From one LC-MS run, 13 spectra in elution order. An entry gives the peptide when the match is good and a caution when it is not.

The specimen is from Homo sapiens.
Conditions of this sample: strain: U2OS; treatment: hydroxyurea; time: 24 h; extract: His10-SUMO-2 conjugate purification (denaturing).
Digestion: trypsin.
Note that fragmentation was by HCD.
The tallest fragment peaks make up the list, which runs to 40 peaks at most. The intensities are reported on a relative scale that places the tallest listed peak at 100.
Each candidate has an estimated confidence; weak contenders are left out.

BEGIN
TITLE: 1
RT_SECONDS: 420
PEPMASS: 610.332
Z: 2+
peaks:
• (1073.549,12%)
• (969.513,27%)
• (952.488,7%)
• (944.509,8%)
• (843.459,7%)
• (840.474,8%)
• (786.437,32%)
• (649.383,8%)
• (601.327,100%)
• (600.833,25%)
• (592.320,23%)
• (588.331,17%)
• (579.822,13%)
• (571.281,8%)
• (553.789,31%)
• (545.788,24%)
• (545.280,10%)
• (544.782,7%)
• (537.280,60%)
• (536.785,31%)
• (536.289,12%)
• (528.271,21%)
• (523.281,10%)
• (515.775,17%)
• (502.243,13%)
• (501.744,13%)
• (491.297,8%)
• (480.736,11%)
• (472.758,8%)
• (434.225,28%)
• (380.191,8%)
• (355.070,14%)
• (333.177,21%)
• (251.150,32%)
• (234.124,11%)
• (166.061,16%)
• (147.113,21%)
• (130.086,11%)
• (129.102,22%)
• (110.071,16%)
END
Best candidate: IHERIHTGEK [more likely than not] / LHERIHTGEK [less likely]
Identified fragments (best match): 147.113 -> y1 | 333.177 -> y3 | 434.225 -> y4 | 571.281 -> y5 | 840.474 -> y7 | 969.513 -> y8 | 553.789 -> y9++ | 251.150 -> b2 | 380.191 -> b3 | 536.289 -> b4 | 649.383 -> b5 | 786.437 -> b6 | 944.509 -> b8 | 472.758 -> b8++ | 1073.549 -> b9 | 537.280 -> b9++ | 129.102 -> y1-H2O | 130.086 -> y1-NH3 | 952.488 -> y8-NH3 | 544.782 -> y9-H2O++ | 545.280 -> y9-NH3++ | 528.271 -> b9-H2O++ | 601.327 -> parent-H2O++ | 110.071 -> imm H

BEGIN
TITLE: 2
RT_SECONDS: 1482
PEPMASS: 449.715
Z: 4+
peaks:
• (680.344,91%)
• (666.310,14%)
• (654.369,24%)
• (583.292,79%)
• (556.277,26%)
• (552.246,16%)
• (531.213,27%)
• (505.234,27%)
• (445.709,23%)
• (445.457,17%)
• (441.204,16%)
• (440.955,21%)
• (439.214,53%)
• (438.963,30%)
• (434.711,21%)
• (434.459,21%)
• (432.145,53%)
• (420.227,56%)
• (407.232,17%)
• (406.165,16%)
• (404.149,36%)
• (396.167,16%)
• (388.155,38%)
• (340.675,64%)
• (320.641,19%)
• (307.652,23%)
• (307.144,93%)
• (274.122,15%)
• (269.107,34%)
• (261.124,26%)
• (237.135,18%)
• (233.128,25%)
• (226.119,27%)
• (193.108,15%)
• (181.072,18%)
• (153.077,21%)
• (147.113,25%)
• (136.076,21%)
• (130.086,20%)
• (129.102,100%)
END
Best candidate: [Carbamyl]-HMHVHTSDKPYIC[Carbamidomethyl]K [about even] / [Carbamyl]-HMHVHTSDKPYLC[Carbamidomethyl]K [less likely]
Identified fragments (best match): 147.113 -> y1 | 307.144 -> y2 | 420.227 -> y3 | 583.292 -> y4 | 680.344 -> y5 | 340.675 -> y5++ | 556.277 -> y9++ | 181.072 -> b1 | 129.102 -> y1-H2O | 130.086 -> y1-NH3 | 153.077 -> a1 | 445.457 -> parent-NH3++++ | 233.128 -> internal PY-CO | 237.135 -> internal HV | 261.124 -> internal PY | 269.107 -> internal MH | 274.122 -> internal IC[Carbamidomethyl] | 505.234 -> internal MHVH | 136.076 -> imm Y | 445.709 -> parent-NH3++++ M+1

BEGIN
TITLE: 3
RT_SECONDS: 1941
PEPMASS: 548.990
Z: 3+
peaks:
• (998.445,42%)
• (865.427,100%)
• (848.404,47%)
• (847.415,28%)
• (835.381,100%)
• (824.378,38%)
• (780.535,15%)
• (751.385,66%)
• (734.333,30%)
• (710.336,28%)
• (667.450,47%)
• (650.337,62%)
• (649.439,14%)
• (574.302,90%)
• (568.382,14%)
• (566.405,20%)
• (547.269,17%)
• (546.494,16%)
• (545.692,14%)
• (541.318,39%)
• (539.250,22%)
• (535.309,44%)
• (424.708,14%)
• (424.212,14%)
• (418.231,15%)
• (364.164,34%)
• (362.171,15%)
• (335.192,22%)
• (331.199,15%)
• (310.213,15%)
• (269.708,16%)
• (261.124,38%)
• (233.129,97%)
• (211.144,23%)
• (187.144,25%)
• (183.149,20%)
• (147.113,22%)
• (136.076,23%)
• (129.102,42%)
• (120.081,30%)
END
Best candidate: KKPIVTINTN[Deamidated]SISTK [almost certain]
PTMs: deamidation on N10; Formula: C72H129N19O24; Monoisotopic mass: 1643.9458 Da; Explained intensity: 45%; Order not fixed by the main ion series: P3-V5, S11-I12, S13-T14
Identified fragments: 147.113 -> y1 | 335.192 -> y3 | 535.309 -> y5 | 650.337 -> y6 | 751.385 -> y7 | 865.427 -> y8 | 129.102 -> b2++ | 566.405 -> b5 | 667.450 -> b6 | 780.535 -> b7 | 847.415 -> y8-H2O | 848.404 -> y8-NH3 | 424.212 -> y8-H2O++ | 424.708 -> y8-NH3++ | 649.439 -> b6-H2O | 183.149 -> internal PI-CO | 211.144 -> internal PI | 310.213 -> internal PIV
Likely co-fragmented peptide: PYTC[Carbamidomethyl]PLC[Carbamidomethyl]GK (2+), giving 261.124 -> b2 | 362.171 -> b3 | 364.164 -> y3 | 574.302 -> y5 | 734.333 -> y6 | 835.381 -> y7 | 998.445 -> y8

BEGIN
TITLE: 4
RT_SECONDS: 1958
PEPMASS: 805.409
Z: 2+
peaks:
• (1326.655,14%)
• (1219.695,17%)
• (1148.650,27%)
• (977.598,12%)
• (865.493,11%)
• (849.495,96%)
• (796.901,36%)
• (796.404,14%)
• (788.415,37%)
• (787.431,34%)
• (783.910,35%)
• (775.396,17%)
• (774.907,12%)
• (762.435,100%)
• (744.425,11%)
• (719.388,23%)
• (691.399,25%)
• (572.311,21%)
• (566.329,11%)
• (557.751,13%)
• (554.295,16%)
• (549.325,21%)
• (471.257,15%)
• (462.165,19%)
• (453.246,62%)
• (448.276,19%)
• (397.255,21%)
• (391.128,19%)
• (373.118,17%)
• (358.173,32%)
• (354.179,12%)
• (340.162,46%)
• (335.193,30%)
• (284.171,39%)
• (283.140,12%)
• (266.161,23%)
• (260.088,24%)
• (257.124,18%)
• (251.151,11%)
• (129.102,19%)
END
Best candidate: [Carbamyl]-ESMAGNKPANAVLHK [almost certain]
PTMs: carbamylation on the N-terminus; Formula: C67H112N22O22S; Monoisotopic mass: 1608.8042 Da; Explained intensity: 53%; Order not fixed by the main ion series: G5-N6, P8-A11, H14-K15
Identified fragments: 284.171 -> y2 | 397.255 -> y3 | 849.495 -> y8 | 977.598 -> y9 | 1148.650 -> y11 | 1219.695 -> y12 | 719.388 -> y14++ | 260.088 -> b2 | 391.128 -> b3 | 462.165 -> b4 | 557.751 -> b11++ | 1326.655 -> b13 | 129.102 -> y1-H2O | 266.161 -> y2-H2O | 373.118 -> b3-H2O | 796.404 -> parent-H2O++ | 796.901 -> parent-NH3++ | 257.124 -> internal ANA | 283.140 -> internal PAN | 354.179 -> internal PANA | 453.246 -> internal PANAV | 566.329 -> internal PANAVL

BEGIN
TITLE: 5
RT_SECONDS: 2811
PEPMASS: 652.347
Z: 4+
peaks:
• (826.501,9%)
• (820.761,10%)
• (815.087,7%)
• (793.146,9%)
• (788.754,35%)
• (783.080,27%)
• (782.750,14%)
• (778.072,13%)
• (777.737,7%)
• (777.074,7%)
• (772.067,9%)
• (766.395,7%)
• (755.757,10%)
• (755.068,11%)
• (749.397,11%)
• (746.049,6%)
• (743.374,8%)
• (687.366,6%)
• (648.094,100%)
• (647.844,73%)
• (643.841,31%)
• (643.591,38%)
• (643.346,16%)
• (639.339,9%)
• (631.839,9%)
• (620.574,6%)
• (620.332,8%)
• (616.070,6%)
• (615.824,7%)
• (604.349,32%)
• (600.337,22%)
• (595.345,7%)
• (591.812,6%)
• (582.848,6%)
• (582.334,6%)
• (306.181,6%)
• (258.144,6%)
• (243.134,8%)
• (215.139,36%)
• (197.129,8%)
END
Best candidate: ELTSVYDSRARERLRQIEEQK [highly likely]
PTMs: none; Formula: C109H184N36O38; Monoisotopic mass: 2605.3572 Da; Explained intensity: 46%; Order not fixed by the main ion series: E1-L2, S4-E19
Identified fragments: 755.068 -> y18+++ | 788.754 -> y19+++ | 591.812 -> y19++++ | 243.134 -> b2 | 778.072 -> b19+++ | 820.761 -> b20+++ | 258.144 -> y2-NH3 | 215.139 -> a2 | 647.844 -> parent-H2O++++ | 648.094 -> parent-NH3++++

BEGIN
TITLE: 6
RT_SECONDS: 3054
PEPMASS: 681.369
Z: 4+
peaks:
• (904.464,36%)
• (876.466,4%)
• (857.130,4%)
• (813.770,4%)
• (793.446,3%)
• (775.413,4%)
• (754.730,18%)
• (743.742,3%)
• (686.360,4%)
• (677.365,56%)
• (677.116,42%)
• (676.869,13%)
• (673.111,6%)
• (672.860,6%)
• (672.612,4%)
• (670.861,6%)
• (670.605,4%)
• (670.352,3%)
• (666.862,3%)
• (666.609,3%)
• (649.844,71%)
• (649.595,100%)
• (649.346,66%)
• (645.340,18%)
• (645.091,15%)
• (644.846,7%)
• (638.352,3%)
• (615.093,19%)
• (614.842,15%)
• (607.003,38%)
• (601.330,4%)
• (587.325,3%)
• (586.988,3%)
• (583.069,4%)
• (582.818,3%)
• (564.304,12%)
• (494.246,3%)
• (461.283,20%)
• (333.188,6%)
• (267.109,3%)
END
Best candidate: HEARPLAELRNQSVREFLDGTRK [highly likely]
PTMs: none; Formula: C116H192N40O36; Monoisotopic mass: 2721.4423 Da; Explained intensity: 43%; Order not fixed by the main ion series: H1-E2, A3-R4, P5-E8, L9-R10, N11-D19, G20-K23
Identified fragments: 461.283 -> y4 | 607.003 -> y15+++ | 743.742 -> y19+++ | 614.842 -> y21++++ | 267.109 -> b2 | 494.246 -> b4 | 904.464 -> b8 | 587.325 -> b10++ | 754.730 -> b19+++ | 876.466 -> a8 | 676.869 -> parent-H2O++++ | 677.116 -> parent-NH3++++ | 615.093 -> y21++++ M+1 | 677.365 -> parent-NH3++++ M+1

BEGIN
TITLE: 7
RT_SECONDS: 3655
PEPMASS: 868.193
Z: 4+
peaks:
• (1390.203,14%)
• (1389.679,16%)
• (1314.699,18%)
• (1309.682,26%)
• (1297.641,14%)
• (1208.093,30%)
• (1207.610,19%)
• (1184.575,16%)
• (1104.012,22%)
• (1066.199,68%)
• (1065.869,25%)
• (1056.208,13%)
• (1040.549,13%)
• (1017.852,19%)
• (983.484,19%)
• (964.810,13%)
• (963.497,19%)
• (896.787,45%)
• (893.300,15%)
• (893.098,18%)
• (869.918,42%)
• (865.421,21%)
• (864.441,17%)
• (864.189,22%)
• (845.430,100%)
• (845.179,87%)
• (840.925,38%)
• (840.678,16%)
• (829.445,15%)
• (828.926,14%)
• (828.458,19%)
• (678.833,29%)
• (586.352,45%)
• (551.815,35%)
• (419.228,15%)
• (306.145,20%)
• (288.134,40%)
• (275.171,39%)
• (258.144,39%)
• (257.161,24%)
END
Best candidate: ASFLYSLPHRHPVNAAC[Carbamidomethyl]FSPDGARLLTTDQK [highly likely]
PTMs: carbamidomethylation on C17; Formula: C154H237N45O45S; Monoisotopic mass: 3468.7361 Da; Explained intensity: 41%; Order not fixed by the main ion series: A1-F3, S6-L7, H9-H11, P12-S19, P20-D21, G22-D29, Q30-K31
Identified fragments: 275.171 -> y2 | 551.815 -> y10++ | 1314.699 -> y12 | 864.441 -> y23+++ | 896.787 -> y24+++ | 963.497 -> y26+++ | 1017.852 -> y27+++ | 306.145 -> b3 | 419.228 -> b4 | 1309.682 -> b11 | 1184.575 -> b21++ | 1065.869 -> b29+++ | 257.161 -> y2-H2O | 258.144 -> y2-NH3 | 288.134 -> b3-H2O | 1066.199 -> b29+++ M+1

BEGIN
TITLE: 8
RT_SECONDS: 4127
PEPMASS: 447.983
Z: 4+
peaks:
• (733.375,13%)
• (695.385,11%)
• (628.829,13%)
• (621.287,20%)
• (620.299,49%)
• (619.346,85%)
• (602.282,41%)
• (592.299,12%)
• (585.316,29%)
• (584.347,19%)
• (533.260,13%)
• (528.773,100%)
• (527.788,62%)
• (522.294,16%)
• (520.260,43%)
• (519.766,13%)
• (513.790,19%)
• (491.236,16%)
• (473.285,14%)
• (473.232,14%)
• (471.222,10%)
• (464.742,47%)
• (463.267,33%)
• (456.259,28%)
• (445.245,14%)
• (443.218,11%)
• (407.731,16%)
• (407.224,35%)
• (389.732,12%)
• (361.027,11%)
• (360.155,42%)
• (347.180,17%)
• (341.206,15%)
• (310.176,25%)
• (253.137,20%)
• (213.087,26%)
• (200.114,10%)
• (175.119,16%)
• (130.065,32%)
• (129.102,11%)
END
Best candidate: [Carbamyl]-RFWSLQDLTRHMR [almost certain]
PTMs: carbamylation on the N-terminus; Formula: C78H121N27O20S; Monoisotopic mass: 1787.9002 Da; Explained intensity: 45%; Order not fixed by the main ion series: L8-R10, H11-M12
Identified fragments: 175.119 -> y1 | 443.218 -> y3 | 407.224 -> y6++ | 464.742 -> y7++ | 528.773 -> y8++ | 585.316 -> y9++ | 628.829 -> y10++ | 200.114 -> b1 | 347.180 -> b2 | 533.260 -> b3 | 620.299 -> b4 | 733.375 -> b5 | 519.766 -> y8-H2O++ | 520.260 -> y8-NH3++ | 602.282 -> b4-H2O | 592.299 -> a4

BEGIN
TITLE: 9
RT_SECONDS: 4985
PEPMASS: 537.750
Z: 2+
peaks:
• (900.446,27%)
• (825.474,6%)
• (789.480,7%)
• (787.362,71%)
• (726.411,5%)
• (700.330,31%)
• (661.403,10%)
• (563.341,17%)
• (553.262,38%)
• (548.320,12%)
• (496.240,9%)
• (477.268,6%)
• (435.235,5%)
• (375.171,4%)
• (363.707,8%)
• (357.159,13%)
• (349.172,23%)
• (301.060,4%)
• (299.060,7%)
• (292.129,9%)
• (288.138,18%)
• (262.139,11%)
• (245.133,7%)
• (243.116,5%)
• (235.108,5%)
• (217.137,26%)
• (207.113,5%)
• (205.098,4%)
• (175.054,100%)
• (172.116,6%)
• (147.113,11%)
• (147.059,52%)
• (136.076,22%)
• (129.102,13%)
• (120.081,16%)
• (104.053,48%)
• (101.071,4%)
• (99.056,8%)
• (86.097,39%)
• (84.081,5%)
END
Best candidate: [Carbamyl]-MLSFGFSDK [almost certain]
PTMs: carbamylation on the N-terminus; Formula: C48H71N11O15S; Monoisotopic mass: 1073.4852 Da; Explained intensity: 77%; Order not fixed by the main ion series: none
Identified fragments: 147.113 -> y1 | 262.139 -> y2 | 349.172 -> y3 | 496.240 -> y4 | 553.262 -> y5 | 700.330 -> y6 | 787.362 -> y7 | 900.446 -> y8 | 175.054 -> b1 | 288.138 -> b2 | 375.171 -> b3 | 129.102 -> y1-H2O | 357.159 -> b3-H2O | 147.059 -> a1 | 205.098 -> internal FG | 207.113 -> internal SF-CO | 235.108 -> internal SF | 292.129 -> internal SFG | 84.081 -> imm K-NH3 | 86.097 -> imm L/I | 104.053 -> imm M | 120.081 -> imm F

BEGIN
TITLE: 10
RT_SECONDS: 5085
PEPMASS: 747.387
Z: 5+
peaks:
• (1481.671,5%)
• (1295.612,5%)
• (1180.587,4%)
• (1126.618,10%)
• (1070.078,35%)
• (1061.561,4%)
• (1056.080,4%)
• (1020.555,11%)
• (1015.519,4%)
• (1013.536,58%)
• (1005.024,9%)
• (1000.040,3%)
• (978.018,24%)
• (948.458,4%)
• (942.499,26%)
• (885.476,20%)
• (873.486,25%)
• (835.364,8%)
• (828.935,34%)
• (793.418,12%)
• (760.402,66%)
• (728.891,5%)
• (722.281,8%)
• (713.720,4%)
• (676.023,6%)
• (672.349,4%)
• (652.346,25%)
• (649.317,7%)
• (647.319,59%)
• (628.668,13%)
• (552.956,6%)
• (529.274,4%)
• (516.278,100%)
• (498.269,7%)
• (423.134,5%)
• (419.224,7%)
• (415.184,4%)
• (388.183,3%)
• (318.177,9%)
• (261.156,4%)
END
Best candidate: KFGLHNFRTNQLEAINAALLGEDC[Carbamidomethyl]FILMPTGGGK [almost certain]
PTMs: carbamidomethylation on C24; Formula: C166H262N46O48S2; Monoisotopic mass: 3731.8916 Da; Explained intensity: 94%; Order not fixed by the main ion series: K1-Q11, G21-E22, G32-K34
Identified fragments: 261.156 -> y3 | 318.177 -> y4 | 419.224 -> y5 | 516.278 -> y6 | 647.319 -> y7 | 760.402 -> y8 | 873.486 -> y9 | 1020.555 -> y10 | 1180.587 -> y11 | 1295.612 -> y12 | 1481.671 -> y14 | 672.349 -> b11++ | 728.891 -> b12++ | 793.418 -> b13++ | 529.274 -> b13+++ | 828.935 -> b14++ | 552.956 -> b14+++ | 885.476 -> b15++ | 942.499 -> b16++ | 628.668 -> b16+++ | 978.018 -> b17++ | 652.346 -> b17+++ | 1013.536 -> b18++ | 676.023 -> b18+++ | 1070.078 -> b19++ | 713.720 -> b19+++ | 1126.618 -> b20++ | 498.269 -> y6-H2O | 1005.024 -> b18-NH3++ | 1061.561 -> b19-NH3++ | 415.184 -> internal LGED | 423.134 -> internal DC[Carbamidomethyl]F

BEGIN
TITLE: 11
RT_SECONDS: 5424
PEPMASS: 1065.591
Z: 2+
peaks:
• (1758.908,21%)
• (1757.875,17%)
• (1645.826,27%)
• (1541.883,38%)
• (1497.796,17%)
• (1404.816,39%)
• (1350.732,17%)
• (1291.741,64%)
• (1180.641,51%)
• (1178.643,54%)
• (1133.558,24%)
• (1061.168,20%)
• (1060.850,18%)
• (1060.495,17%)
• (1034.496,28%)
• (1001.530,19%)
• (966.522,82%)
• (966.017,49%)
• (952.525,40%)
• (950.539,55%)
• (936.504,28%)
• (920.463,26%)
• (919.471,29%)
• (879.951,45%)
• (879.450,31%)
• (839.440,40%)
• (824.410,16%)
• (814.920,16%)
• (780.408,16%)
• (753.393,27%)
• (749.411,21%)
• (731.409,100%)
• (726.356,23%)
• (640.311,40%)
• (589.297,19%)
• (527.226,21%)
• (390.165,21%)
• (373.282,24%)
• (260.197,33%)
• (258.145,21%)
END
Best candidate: KAPYEHLIIDGLFMEILK [almost certain]
PTMs: none; Formula: C101H160N22O26S; Monoisotopic mass: 2129.1595 Da; Explained intensity: 70%; Order not fixed by the main ion series: P3-E5, I9-D10, G11-L12, L17-K18
Identified fragments: 260.197 -> y2 | 373.282 -> y3 | 950.539 -> y8 | 1178.643 -> y10 | 1291.741 -> y11 | 1404.816 -> y12 | 1541.883 -> y13 | 966.017 -> y16++ | 1001.530 -> y17++ | 589.297 -> b5 | 726.356 -> b6 | 839.440 -> b7 | 952.525 -> b8 | 1180.641 -> b10 | 1350.732 -> b12 | 1497.796 -> b13 | 749.411 -> b13++ | 814.920 -> b14++ | 1757.875 -> b15 | 879.450 -> b15++ | 390.165 -> internal PYE | 527.226 -> internal PYEH | 640.311 -> internal PYEHL | 753.393 -> internal PYEHLI | 879.951 -> b15++ M+1 | 966.522 -> y16++ M+1

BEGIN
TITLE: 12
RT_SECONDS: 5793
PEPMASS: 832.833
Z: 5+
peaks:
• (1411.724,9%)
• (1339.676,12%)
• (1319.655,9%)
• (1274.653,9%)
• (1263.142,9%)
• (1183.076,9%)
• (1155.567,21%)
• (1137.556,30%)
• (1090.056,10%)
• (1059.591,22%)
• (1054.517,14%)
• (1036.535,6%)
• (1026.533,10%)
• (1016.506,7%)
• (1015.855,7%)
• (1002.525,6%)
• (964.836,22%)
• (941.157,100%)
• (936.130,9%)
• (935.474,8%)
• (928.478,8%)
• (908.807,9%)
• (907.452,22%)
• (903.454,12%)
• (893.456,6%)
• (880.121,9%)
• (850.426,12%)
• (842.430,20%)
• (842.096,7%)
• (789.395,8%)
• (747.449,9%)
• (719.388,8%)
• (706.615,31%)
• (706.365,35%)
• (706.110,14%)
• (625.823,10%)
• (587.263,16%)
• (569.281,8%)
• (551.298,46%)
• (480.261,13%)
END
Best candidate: APPWVPAMGFTLAPSLGC[Carbamidomethyl]FVGSRFVHGEGLRWYAGLQK [highly likely]
PTMs: carbamidomethylation on C18; Formula: C195H287N51O47S2; Monoisotopic mass: 4159.1077 Da; Explained intensity: 54%; Order not fixed by the main ion series: A1-V5, P6-A7, S15-L16, G17-G21, S22-H26, G27-K38
Identified fragments: 1002.525 -> y17++ | 842.096 -> y22+++ | 908.807 -> y24+++ | 941.157 -> y25+++ | 964.836 -> y26+++ | 551.298 -> b5 | 719.388 -> b7 | 850.426 -> b8 | 907.452 -> b9 | 1054.517 -> b10 | 1155.567 -> b11 | 1339.676 -> b13 | 928.478 -> b26+++ | 1137.556 -> b11-H2O | 1411.724 -> b27-H2O++ | 480.261 -> internal PPWV

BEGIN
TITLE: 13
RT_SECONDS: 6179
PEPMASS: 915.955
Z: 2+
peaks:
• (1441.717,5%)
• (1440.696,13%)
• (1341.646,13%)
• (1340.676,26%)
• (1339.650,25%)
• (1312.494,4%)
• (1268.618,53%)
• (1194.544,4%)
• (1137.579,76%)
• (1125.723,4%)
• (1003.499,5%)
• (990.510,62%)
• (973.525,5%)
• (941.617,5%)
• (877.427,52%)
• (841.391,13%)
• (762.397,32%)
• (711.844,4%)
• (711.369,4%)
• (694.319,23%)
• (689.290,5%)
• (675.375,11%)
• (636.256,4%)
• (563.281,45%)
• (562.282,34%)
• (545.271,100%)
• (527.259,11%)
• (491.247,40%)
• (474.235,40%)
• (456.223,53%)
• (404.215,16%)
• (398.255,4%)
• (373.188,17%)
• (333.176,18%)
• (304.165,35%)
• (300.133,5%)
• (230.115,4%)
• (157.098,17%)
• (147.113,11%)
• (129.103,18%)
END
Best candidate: [Carbamyl]-LFSTAMFLDSLASAGEK [almost certain]
PTMs: carbamylation on the N-terminus; Formula: C81H127N19O27S; Monoisotopic mass: 1829.8870 Da; Explained intensity: 83%; Order not fixed by the main ion series: G15-E16
Identified fragments: 147.113 -> y1 | 333.176 -> y3 | 404.215 -> y4 | 491.247 -> y5 | 562.282 -> y6 | 675.375 -> y7 | 762.397 -> y8 | 877.427 -> y9 | 990.510 -> y10 | 1137.579 -> y11 | 1268.618 -> y12 | 1339.650 -> y13 | 1440.696 -> y14 | 157.098 -> b1 | 304.165 -> b2 | 563.281 -> b5 | 694.319 -> b6 | 841.391 -> b7 | 711.844 -> y14-H2O++ | 373.188 -> b3-H2O | 474.235 -> b4-H2O | 545.271 -> b5-H2O | 129.103 -> a1 | 230.115 -> internal ASA